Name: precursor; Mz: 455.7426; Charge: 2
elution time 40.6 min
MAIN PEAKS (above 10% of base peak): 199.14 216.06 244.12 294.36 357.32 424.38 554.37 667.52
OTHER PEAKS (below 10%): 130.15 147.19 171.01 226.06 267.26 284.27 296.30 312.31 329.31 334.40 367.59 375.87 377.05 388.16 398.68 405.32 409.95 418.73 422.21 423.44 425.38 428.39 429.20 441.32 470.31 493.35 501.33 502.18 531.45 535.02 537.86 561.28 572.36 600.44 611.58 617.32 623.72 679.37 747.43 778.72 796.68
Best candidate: [Carbamidomethyl]-GEILFFK, likely, 75%; else GE[Carbamidomethyl]ILFFK, long shot, 5%; else other, long shot, 20%
Neutral mass: 909.471 Da
Fragment assignments, taking the likeliest candidate:
  147.19 y(1)
  294.36 y(2)
  554.37 y(4)
  667.52 y(5)
  244.12 b(2)
  357.32 b(3)
  470.31 b(4)
  617.32 b(5)
  424.38 y(3)-NH3
  226.06 b(2)-H2O
  747.43 b(6)-NH3
  216.06 a(2)
  329.31 a(3)
  425.38 y(3)-NH3 iso1

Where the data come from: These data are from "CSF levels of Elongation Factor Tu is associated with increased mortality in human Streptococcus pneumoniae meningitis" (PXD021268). The analysed material came from Homo sapiens. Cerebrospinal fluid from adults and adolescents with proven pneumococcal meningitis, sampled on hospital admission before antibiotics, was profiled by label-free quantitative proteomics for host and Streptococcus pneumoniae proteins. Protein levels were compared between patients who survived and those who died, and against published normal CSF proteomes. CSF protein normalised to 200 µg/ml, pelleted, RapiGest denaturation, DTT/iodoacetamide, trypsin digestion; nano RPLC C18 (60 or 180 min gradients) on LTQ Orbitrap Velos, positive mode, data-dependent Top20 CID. enzyme=trypsin. Ion dissociation was performed by CID. The fragment scans are low resolution (about ±0.5 m/z).